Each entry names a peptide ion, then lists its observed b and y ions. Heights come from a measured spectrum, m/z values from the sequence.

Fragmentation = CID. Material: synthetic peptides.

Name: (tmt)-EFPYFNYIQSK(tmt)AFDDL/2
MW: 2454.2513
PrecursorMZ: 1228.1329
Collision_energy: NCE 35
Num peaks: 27
359.213 3 b1+
506.281 13 b2+
603.334 2 b3+
766.397 5 b4+
913.466 6 b5+
926.970 1 y13++
937.519 6 y6+
938.506 18 b11++
974.024 14 b12++
975.496 3 y14++
1024.551 10 y7+
1027.509 6 b6+
1047.559 15 b13++
1049.030 7 y15++
1105.072 89 b14++
1152.610 6 y8+
1162.586 100 b15++
1190.572 9 b7+
1265.694 7 y9+
1303.656 9 b8+
1428.757 6 y10+
1431.715 7 b9+
1518.747 2 b10+
1542.800 9 y11+
1689.869 7 y12+
1852.932 2 y13+
1949.985 19 y14+

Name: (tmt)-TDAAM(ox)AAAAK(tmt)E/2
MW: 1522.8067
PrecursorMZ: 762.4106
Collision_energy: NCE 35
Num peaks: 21
331.218 10 b1+
446.245 100 b2+
504.273 3 y8++
505.318 27 y2+
517.282 24 b3+
576.355 35 y3+
588.319 34 b4+
597.305 3 y10++
647.393 33 y4+
688.884 95 b10++
718.430 41 y5+
735.354 26 b5+
789.467 36 y6+
806.392 15 b6+
877.429 18 b7+
936.502 13 y7+
948.466 20 b8+
1007.539 13 y8+
1019.503 15 b9+
1078.576 47 y9+
1193.603 11 y10+

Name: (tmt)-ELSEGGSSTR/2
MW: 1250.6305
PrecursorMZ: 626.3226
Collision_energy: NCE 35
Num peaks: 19
175.119 1 y1+
276.167 3 y2+
359.213 62 b1+
363.199 4 y3+
447.220 1 y9++
450.231 4 y4+
472.297 38 b2+
507.252 8 y5+
559.329 30 b3+
564.274 100 y6+
688.371 78 b4+
693.316 20 y7+
745.393 24 b5+
780.348 50 y8+
802.414 27 b6+
889.446 34 b7+
893.432 75 y9+
976.478 24 b8+
1077.526 17 b9+

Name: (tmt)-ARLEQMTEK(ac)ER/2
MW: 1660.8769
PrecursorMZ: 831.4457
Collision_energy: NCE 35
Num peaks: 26
301.207 9 b1+
304.162 4 y2+
414.250 6 b5++
457.308 29 b2+
474.267 58 y3+
479.771 3 b6++
482.232 1 y7++
530.295 6 b7++
546.753 2 y8++
570.393 11 b3+
594.816 21 b8++
603.310 9 y4+
679.869 55 b9++
681.346 19 y10++
699.435 68 b4+
704.357 13 y5+
744.390 100 b10++
835.398 2 y6+
958.534 13 b6+
963.456 62 y7+
1059.582 10 b7+
1092.499 14 y8+
1188.624 60 b8+
1205.583 42 y9+
1358.730 10 b9+
1487.773 53 b10+

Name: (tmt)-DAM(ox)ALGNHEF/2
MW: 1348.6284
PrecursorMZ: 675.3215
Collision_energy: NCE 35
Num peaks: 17
345.197 5 b1+
416.234 1 b2+
432.188 7 y3+
528.261 21 b8++
546.231 5 y4+
563.270 3 b3+
592.782 100 b9++
603.252 7 y5+
634.307 40 b4+
716.336 3 y6+
747.391 15 b5+
787.373 2 y7+
804.412 5 b6+
918.455 20 b7+
934.409 1 y8+
1005.446 2 y9+
1055.514 3 b8+

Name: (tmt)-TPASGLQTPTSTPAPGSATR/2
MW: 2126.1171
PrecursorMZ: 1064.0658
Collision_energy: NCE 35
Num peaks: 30
331.218 18 b1+
491.257 2 y5+
499.308 7 b3+
586.340 8 b4+
588.310 38 y6+
643.361 12 b5+
659.347 5 y7+
742.889 1 y15++
756.400 81 y8+
850.434 1 y18++
857.448 15 y9+
884.504 34 b7+
898.961 36 y19++
944.480 12 y10+
985.552 54 b8+
1045.527 17 y11+
1082.604 1 b9+
1142.580 100 y12+
1183.652 5 b10+
1243.628 39 y13+
1270.684 8 b11+
1371.686 44 y14+
1484.770 10 y15+
1539.822 30 b14+
1541.792 19 y16+
1628.824 12 y17+
1699.861 3 y18+
1780.928 3 b17+
1796.914 91 y19+
1953.013 5 b19+